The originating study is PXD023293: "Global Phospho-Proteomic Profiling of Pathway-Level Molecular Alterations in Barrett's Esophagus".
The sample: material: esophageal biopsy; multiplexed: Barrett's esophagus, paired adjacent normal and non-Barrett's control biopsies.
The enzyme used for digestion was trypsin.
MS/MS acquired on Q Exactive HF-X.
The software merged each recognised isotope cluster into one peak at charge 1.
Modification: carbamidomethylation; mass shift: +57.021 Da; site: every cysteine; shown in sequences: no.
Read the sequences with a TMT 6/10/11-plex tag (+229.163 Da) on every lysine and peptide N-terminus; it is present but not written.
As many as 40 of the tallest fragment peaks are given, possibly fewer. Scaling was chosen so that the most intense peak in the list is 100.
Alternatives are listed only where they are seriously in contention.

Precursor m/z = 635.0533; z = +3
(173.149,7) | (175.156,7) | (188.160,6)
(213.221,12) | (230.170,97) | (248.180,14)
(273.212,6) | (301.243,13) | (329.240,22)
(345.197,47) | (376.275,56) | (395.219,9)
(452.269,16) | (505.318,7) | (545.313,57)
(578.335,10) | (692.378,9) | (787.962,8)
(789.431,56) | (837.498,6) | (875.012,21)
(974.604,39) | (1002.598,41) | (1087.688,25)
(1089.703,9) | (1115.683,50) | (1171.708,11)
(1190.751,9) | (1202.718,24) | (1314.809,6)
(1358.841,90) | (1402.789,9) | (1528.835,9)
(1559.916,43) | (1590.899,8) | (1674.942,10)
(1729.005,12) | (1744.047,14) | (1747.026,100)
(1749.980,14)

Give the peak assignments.
376.275 y1, 505.318 y2, 1089.703 y6, 1190.751 y7, 1358.841 y9, 787.962 y11²⁺, 329.240 b1, 545.313 b3, 301.243 a1, 230.170 intact tag

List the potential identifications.
- VTDPATGAVKEK (prob. 99%)